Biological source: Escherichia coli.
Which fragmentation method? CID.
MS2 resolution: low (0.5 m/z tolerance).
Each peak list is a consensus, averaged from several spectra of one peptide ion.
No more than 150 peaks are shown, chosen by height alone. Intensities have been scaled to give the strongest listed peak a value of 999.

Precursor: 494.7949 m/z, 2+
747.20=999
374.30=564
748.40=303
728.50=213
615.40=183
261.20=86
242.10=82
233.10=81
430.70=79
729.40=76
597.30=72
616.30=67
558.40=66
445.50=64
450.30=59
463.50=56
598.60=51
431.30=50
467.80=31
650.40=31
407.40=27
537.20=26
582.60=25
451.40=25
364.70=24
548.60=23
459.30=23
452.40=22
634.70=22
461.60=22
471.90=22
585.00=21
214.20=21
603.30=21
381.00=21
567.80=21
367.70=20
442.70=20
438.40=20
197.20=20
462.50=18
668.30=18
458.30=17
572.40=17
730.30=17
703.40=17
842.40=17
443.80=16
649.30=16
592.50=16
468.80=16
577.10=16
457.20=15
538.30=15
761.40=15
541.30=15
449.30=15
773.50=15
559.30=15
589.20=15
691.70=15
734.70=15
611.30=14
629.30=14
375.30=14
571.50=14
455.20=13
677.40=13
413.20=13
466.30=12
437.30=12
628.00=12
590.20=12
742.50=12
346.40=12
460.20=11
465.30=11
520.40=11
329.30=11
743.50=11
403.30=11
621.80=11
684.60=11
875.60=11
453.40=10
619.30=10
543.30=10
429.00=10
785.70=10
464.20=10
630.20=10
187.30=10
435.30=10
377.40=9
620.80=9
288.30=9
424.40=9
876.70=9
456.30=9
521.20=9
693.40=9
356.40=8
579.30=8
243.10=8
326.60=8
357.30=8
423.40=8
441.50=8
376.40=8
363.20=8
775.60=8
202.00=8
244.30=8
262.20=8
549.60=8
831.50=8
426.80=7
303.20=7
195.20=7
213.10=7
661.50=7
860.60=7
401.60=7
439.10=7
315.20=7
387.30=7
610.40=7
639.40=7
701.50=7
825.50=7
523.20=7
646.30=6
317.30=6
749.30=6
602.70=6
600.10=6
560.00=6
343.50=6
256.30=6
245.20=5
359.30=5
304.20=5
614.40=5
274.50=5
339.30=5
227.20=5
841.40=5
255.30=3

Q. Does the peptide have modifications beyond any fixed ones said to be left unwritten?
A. No, none to report.

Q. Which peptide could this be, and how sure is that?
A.
* AGIPLYLNK, probability 99%

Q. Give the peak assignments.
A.
ion	m/z
a3	214.20
b3	242.10
y2	261.20
y3	374.30
y3 M+1	375.30
y8 2+	459.30
b6-H2O	597.30
b6	615.40
b6 M+1	616.30
y5	650.40
b7	728.50
b7 M+1	729.40

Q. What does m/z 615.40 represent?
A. mz=615.40; ion=b6; description=the first 6 residues (AGIPLY), charge 1+

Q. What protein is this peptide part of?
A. Miniconductance mechanosensitive channel MscM (mscM, P39285), residues 651 to 659.

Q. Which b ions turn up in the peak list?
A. b3, b6 and b7.